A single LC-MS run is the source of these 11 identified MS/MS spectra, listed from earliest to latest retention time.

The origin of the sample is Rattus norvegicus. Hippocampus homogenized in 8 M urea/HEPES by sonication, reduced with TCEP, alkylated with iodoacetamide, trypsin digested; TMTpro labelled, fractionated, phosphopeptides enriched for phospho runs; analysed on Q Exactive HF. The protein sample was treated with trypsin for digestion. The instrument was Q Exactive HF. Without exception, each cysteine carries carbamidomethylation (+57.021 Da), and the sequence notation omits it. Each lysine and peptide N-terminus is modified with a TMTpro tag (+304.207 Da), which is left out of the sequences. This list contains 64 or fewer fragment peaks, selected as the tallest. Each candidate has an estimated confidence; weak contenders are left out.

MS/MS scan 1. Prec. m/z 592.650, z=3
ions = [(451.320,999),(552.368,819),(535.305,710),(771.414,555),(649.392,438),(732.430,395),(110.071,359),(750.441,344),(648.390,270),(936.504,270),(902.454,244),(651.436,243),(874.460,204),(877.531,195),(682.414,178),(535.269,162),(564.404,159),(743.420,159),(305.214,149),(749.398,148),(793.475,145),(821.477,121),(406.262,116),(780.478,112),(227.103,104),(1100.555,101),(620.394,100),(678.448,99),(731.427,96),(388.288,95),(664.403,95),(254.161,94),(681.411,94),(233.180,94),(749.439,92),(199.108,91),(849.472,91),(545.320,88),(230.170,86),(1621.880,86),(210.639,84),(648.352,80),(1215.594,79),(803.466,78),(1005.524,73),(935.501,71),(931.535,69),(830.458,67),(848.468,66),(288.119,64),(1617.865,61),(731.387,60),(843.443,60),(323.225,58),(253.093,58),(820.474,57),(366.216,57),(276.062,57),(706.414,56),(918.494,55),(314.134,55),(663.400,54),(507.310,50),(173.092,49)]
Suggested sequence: TELTADCETK
Probability: 0.99
Peak labels: {"internal TAD": 288.12, "whole tag": 305.21, "b1": 406.26, "y1": 451.32, "a2": 507.31, "b2": 535.31, "y2": 552.37, "a3": 620.39, "b3": 648.39, "y3-H2O": 663.40, "y3": 681.41, "b4-H2O": 731.43, "b4": 749.44, "b5": 820.47, "b6": 935.50}

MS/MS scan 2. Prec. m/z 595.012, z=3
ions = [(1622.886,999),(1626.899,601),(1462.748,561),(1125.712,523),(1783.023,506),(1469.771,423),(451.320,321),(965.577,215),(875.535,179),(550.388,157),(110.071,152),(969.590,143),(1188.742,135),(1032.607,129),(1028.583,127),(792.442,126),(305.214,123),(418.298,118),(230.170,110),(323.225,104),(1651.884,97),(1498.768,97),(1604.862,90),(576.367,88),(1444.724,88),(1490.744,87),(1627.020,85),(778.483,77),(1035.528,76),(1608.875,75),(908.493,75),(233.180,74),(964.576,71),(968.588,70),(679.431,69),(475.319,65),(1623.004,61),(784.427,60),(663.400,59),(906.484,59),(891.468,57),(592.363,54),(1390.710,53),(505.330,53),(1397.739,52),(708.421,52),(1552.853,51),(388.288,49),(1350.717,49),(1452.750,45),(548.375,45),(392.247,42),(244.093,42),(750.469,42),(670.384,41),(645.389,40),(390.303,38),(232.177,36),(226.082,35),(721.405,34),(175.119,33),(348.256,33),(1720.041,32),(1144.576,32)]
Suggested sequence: SLSCRPPMVK
Probability: 0.90
Peak labels: {"whole tag": 305.21, "b1": 392.25, "y1": 451.32, "b2": 505.33, "y2": 550.39, "b3": 592.36, "y4": 778.48, "y5": 875.54, "b5-NH3": 891.47, "b5": 908.49, "precursor": 1783.02}
Probable second peptide in the scan: GITSENEAEVK (3+, m/z 595.67): b2 475.32, b3 576.37, b4 663.40, y3 679.43, y4 750.47, b5 792.44, b6 906.48, b7 1035.53

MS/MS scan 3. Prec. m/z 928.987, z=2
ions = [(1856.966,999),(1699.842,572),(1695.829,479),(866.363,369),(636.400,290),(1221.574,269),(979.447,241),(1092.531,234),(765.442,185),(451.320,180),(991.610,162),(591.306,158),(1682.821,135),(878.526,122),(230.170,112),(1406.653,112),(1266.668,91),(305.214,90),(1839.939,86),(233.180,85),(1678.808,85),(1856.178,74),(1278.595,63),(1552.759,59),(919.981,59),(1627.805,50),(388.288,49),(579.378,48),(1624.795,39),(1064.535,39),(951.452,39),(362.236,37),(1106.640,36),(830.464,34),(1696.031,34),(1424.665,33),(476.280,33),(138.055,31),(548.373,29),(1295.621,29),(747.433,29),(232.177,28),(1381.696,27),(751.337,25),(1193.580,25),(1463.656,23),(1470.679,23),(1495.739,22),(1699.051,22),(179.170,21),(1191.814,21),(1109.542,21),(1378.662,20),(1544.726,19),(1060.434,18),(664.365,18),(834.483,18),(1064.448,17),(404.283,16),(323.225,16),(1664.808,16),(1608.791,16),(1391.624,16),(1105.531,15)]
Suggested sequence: GNDCDLLEGQK
Probability: 0.99
Peak labels: {"whole tag": 305.21, "b1": 362.24, "y1": 451.32, "b2": 476.28, "y2": 579.38, "b3": 591.31, "y3": 636.40, "y4-H2O": 747.43, "b4": 751.34, "y4": 765.44, "b5": 866.36, "y5": 878.53, "precursor-H2O 2+": 919.98, "a6": 951.45, "b6": 979.45, "y6": 991.61, "a7": 1064.54, "b7": 1092.53, "y7": 1106.64, "a8": 1193.58, "b8": 1221.57, "y8": 1266.67, "b9": 1278.60, "a10": 1378.66, "y9": 1381.70, "b10": 1406.65, "y10": 1495.74, "precursor": 1856.97}

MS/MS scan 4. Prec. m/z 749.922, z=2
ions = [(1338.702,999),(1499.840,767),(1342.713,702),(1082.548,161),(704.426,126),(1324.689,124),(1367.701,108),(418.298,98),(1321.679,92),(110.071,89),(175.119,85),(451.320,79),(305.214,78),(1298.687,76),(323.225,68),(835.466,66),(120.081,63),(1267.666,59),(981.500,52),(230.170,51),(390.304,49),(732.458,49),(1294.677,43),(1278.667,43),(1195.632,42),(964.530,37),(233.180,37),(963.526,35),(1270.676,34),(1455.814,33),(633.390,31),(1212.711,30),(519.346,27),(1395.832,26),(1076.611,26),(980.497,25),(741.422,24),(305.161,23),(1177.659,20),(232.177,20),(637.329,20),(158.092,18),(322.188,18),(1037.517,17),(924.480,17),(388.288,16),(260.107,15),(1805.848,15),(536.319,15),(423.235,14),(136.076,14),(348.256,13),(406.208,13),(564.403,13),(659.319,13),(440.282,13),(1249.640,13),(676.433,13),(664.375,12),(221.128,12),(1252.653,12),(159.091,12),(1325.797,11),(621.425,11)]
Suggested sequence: LTGGAMQLTFR
Probability: 0.99
Peak labels: {"imm(F)": 120.08, "y1-NH3": 158.09, "y1": 175.12, "y2-NH3": 305.16, "whole tag": 305.21, "y2": 322.19, "a1": 390.30, "y3-NH3": 406.21, "b1": 418.30, "y3": 423.24, "b2": 519.35, "y4": 536.32, "b4": 633.39, "y5": 664.38, "a5": 676.43, "b5": 704.43, "b6": 835.47, "b7": 963.53, "b7 isotope": 964.53, "y9": 980.50, "b8": 1076.61, "b9": 1177.66}

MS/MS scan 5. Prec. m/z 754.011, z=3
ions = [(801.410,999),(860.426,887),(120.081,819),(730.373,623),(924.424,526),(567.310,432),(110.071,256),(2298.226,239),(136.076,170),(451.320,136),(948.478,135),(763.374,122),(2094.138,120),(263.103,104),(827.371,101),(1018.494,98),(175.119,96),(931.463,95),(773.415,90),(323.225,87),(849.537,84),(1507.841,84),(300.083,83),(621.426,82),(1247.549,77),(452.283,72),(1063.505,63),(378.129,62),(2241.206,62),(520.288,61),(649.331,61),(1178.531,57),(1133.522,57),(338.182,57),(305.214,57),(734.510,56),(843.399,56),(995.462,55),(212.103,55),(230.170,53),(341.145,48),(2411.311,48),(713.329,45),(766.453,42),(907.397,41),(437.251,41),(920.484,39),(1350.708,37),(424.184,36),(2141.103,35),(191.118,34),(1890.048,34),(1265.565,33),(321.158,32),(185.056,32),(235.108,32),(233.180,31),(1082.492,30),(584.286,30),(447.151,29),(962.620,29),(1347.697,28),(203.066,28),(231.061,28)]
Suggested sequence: FDYAFDDSAPNEM(ox)VYR
Probability: 0.99
Peak labels: {"imm(F)": 120.08, "imm(Y)": 136.08, "y1": 175.12, "internal DS-H2O": 185.06, "internal DS": 203.07, "internal PN": 212.10, "internal DD": 231.06, "internal YA": 235.11, "internal FD": 263.10, "whole tag": 305.21, "y2-NH3": 321.16, "y2": 338.18, "internal PNE": 341.15, "internal FDD": 378.13, "y3": 437.25, "b1": 452.28, "y4-CH4SO": 520.29, "b2": 567.31, "y4": 584.29, "y5-CH4SO": 649.33, "y5": 713.33, "b3": 730.37, "y6-CH4SO": 763.37, "a4": 773.42, "b4": 801.41, "y6": 827.37, "y7-CH4SO": 860.43, "y7-NH3": 907.40, "a5": 920.48, "y7": 924.42, "y8-CH4SO": 931.46, "b5": 948.48, "y8": 995.46, "y9-CH4SO": 1018.49, "b6": 1063.51, "y9": 1082.49, "y10-CH4SO": 1133.52, "b7": 1178.53, "b8-H2O": 1247.55, "b8": 1265.57}

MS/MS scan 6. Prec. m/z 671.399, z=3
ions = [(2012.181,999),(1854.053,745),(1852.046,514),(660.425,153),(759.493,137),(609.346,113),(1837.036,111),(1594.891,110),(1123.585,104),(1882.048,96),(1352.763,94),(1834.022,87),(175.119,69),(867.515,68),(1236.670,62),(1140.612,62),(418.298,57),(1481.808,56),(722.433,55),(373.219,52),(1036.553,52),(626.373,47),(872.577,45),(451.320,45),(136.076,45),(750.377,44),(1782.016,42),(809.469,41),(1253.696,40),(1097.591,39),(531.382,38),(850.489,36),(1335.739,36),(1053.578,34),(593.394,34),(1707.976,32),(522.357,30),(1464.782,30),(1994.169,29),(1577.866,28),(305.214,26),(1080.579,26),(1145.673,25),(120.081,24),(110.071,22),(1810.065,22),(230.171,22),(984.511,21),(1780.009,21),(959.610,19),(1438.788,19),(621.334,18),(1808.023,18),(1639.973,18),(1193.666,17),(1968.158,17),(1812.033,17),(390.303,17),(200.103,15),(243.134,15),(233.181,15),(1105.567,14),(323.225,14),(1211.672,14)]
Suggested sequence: LLEVLSGEQLPRPTR
Probability: 0.99
Peak labels: {"y1": 175.12, "whole tag": 305.21, "y3": 373.22, "a1": 390.30, "b1": 418.30, "b2": 531.38, "y5-NH3": 609.35, "y5": 626.37, "b3": 660.43, "y6-NH3": 722.43, "b4": 759.49, "y7-NH3": 850.49, "y7": 867.52, "b5": 872.58, "b6": 959.61, "y9-NH3": 1036.55, "y9": 1053.58, "y10-NH3": 1123.59, "y10": 1140.61, "b8": 1145.67, "y11-NH3": 1236.67, "y11": 1253.70, "y12-NH3": 1335.74, "y12": 1352.76, "y13-NH3": 1464.78, "y13": 1481.81, "y14-NH3": 1577.87, "y14": 1594.89, "b12": 1639.97, "precursor": 2012.18}

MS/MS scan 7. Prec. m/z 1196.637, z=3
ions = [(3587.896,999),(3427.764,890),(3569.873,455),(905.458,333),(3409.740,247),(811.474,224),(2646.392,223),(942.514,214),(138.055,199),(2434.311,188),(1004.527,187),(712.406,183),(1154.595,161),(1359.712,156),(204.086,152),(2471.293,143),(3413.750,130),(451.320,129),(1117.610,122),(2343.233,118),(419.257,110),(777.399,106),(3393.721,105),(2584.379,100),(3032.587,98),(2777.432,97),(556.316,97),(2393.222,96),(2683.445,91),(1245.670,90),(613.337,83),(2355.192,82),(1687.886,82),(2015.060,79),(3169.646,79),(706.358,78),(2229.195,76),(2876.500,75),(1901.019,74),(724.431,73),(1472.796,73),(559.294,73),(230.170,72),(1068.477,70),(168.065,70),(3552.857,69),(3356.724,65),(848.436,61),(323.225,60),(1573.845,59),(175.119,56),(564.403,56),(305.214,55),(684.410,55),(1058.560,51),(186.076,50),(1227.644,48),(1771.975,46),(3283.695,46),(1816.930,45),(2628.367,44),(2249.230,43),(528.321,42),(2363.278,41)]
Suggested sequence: NHGVVMPDANKENTLNQLVGAAFGAAGQR
Probability: 0.99
Peak labels: {"y1": 175.12, "whole tag": 305.21, "b1": 419.26, "a2": 528.32, "b2": 556.32, "y6": 559.29, "b3": 613.34, "a4": 684.41, "y7": 706.36, "b4": 712.41, "y8": 777.40, "b5": 811.47, "y9": 848.44, "y10": 905.46, "b6": 942.51, "y11": 1004.53, "b14 2+": 1058.56, "y12": 1117.61, "b8": 1154.60, "b17-NH3 2+": 1227.64, "y13": 1245.67, "y14": 1359.71, "y15": 1472.80, "y16": 1573.85, "y17": 1687.89, "b11": 1771.98, "y18": 1816.93, "b12": 1901.02, "b13": 2015.06, "b15": 2229.20, "y19": 2249.23, "b16": 2343.23, "y20": 2363.28, "y21": 2434.31, "b17": 2471.29, "b18": 2584.38, "y23-H2O": 2628.37, "y23": 2646.39, "b19": 2683.45, "y24": 2777.43, "y25": 2876.50, "y27": 3032.59, "y28": 3169.65, "precursor": 3587.90}

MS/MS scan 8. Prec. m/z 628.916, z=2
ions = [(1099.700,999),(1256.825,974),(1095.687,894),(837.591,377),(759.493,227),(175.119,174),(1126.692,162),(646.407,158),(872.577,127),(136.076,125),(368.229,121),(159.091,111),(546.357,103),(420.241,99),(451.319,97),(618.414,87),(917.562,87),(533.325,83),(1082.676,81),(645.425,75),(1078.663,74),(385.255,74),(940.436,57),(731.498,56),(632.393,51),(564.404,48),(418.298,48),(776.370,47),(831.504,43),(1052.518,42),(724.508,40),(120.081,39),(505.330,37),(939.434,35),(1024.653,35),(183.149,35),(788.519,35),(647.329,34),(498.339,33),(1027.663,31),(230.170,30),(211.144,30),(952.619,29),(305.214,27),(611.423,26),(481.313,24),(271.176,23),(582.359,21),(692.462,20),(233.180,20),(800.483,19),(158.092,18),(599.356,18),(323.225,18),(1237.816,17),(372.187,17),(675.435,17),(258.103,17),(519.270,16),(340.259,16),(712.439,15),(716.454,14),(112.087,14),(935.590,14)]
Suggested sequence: DILLLPLR
Probability: 0.99
Peak labels: {"imm(R-NH3)": 112.09, "y1-NH3": 158.09, "y1": 175.12, "y2-NH3": 271.18, "whole tag": 305.21, "internal ILL": 340.26, "y3-NH3": 368.23, "y3": 385.26, "b1": 420.24, "y4-NH3": 481.31, "y4": 498.34, "a2": 505.33, "b2": 533.33, "y5": 611.42, "a3": 618.41, "b3": 646.41, "y6": 724.51, "a4": 731.50, "b4": 759.49, "y7": 837.59, "b5": 872.58, "precursor": 1256.83}

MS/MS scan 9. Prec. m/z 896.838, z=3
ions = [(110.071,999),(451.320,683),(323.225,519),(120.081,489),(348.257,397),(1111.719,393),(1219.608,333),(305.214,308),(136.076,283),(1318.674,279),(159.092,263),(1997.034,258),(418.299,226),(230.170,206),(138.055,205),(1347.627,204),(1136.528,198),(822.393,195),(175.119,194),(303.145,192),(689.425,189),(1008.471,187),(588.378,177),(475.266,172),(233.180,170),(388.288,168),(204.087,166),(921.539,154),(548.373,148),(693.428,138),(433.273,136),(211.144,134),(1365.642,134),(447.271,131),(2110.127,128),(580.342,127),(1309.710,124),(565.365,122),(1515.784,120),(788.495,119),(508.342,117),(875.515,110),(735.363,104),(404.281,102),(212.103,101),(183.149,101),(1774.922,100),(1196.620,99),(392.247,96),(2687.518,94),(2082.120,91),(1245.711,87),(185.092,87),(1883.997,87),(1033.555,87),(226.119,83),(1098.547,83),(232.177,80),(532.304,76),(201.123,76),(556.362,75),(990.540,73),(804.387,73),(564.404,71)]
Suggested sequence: WDESWQQTVLPLLVTHK
Probability: 0.99
Peak labels: {"imm(H)": 110.07, "imm(W)": 159.09, "whole tag": 305.21, "y1": 451.32, "y7 2+": 556.36, "y2": 588.38, "y3": 689.43, "b3": 735.36, "y4": 788.50, "b4-H2O": 804.39, "b4": 822.39, "b5": 1008.47, "y7": 1111.72, "b6": 1136.53, "b8-H2O": 1347.63, "b8": 1365.64, "b13-NH3": 1884.00}

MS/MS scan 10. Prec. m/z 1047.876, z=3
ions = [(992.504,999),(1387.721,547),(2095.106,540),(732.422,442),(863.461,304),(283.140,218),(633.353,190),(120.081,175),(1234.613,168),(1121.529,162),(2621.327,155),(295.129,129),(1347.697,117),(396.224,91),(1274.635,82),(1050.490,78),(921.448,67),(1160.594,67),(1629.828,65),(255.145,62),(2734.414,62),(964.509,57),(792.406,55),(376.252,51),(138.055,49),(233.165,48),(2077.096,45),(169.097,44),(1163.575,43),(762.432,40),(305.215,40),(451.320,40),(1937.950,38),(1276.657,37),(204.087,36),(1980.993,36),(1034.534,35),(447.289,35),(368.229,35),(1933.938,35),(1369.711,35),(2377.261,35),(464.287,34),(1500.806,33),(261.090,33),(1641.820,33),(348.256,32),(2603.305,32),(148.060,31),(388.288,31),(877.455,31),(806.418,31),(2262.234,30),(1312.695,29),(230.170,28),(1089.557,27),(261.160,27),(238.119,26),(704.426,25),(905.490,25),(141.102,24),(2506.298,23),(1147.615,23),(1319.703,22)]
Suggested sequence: AAGEVMEPANLLAEEKDEDLLFE
Probability: 0.99
Peak labels: {"imm(F)": 120.08, "internal PA-CO": 141.10, "y1": 148.06, "internal PA": 169.10, "internal LF-CO": 233.17, "internal ME": 261.09, "internal LF": 261.16, "internal PAN": 283.14, "y2": 295.13, "whole tag": 305.22, "a1": 348.26, "b1": 376.25, "internal PANL": 396.22, "b2": 447.29, "b4": 633.35, "a5": 704.43, "b5": 732.42, "internal AEEK": 762.43, "internal KDED": 792.41, "internal EEKD": 806.42, "b6": 863.46, "a7": 964.51, "b7": 992.50, "b8": 1089.56, "b9": 1160.59, "b10": 1274.64, "y8": 1312.70, "b11-H2O": 1369.71, "b11": 1387.72, "b12": 1500.81, "y11": 1641.82, "b16": 2262.23, "b17": 2377.26, "b18": 2506.30, "b19-H2O": 2603.31, "b19": 2621.33, "b20": 2734.41}

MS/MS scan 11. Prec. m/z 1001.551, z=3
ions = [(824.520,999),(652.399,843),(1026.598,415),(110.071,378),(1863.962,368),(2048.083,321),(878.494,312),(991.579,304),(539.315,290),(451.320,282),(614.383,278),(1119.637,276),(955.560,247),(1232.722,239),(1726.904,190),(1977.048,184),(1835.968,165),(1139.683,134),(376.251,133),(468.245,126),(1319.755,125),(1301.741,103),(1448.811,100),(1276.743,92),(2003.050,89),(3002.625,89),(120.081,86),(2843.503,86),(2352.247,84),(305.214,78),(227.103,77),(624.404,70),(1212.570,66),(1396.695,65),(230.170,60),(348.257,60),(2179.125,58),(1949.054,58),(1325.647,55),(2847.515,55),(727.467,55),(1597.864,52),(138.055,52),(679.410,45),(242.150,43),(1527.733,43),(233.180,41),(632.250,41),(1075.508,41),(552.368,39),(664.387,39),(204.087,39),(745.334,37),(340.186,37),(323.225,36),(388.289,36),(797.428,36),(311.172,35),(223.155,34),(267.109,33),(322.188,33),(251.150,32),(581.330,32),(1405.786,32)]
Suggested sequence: AYIPELQISFMEHIAMPIYK
Probability: 0.99
Peak labels: {"imm(H)": 110.07, "imm(F)": 120.08, "internal HI-CO": 223.16, "internal PE": 227.10, "internal LQ": 242.15, "internal HI": 251.15, "internal EH": 267.11, "whole tag": 305.21, "internal HIA": 322.19, "internal IPE": 340.19, "a1": 348.26, "b1": 376.25, "y1": 451.32, "internal PELQ": 468.25, "b2": 539.32, "internal PELQI": 581.33, "y2": 614.38, "a3": 624.40, "b3": 652.40, "y3": 727.47, "y4": 824.52, "b5": 878.49, "y5": 955.56, "b6": 991.58, "y6": 1026.60, "b7": 1119.64, "y7": 1139.68, "b8": 1232.72, "y8": 1276.74, "b9-H2O": 1301.74, "b9": 1319.76, "y9": 1405.79, "b10-H2O": 1448.81, "b11": 1597.86, "b12": 1726.90, "a13": 1835.97, "b13": 1863.96, "a14": 1949.05, "b14": 1977.05, "b15": 2048.08, "b16": 2179.13, "precursor": 3002.63}